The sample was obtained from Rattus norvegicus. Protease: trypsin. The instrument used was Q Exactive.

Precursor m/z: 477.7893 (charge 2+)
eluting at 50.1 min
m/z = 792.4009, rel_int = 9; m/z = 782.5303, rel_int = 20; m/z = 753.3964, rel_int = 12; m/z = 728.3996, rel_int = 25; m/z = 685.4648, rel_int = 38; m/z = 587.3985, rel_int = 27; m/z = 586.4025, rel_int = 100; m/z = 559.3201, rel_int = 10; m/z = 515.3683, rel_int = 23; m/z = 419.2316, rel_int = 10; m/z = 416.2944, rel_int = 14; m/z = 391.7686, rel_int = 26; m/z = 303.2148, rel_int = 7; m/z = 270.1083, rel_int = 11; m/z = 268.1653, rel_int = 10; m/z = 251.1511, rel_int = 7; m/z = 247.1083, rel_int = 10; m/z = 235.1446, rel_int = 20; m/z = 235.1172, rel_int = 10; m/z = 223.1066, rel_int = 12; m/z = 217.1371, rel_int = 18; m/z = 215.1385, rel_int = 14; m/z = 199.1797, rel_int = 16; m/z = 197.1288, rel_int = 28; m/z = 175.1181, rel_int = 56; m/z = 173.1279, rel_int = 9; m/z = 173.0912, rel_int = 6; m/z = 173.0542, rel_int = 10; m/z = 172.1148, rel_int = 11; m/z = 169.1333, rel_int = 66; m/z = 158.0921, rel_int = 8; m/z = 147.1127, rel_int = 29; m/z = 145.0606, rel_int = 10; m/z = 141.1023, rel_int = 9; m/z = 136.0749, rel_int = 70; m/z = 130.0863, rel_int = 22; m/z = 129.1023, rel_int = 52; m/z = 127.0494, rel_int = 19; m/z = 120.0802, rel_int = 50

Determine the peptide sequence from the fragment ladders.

The precursor ion (m/z 477.7893, charge 2+) has a neutral mass of 953.564 Da.

Starting from water plus a proton (19.018), the y series reads from the C-terminus:
y1 175.1181: +156.1003 = R
y2 303.2148: +128.0967 = K
y3 416.2944: +113.0796 = L/I
y4 515.3683: +99.0739 = V
y5 586.4025: +71.0342 = A
y6 685.4648: +99.0623 = V
y7 782.5303: +97.0655 = P
End of the y ladder to MH+: 172.04 = a gap consistent with D + G

b ladder (N-terminus first), start = proton (1.007):
b2 173.0542: +172.0469 = a gap consistent with D + G
b3 270.1083: +97.0541 = P

Reading, N- to C-terminus: <172.0469>PVAVLKR (unresolved stretches are given as masses). Any L could be I.

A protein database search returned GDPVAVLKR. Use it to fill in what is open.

- GD: calculated 172.048, observed 172.0469
Whole peptide: calculated 953.566 Da, measured 953.564.

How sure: almost certain, 99%
Peak assignments:
175.1181	y1
303.2148	y2
416.2944	y3
515.3683	y4
586.4025	y5
685.4648	y6
782.5303	y7
391.7686	y7++
173.0542	b2
270.1083	b3
158.0921	y1-NH3
145.0606	a2
268.1653	int. PVA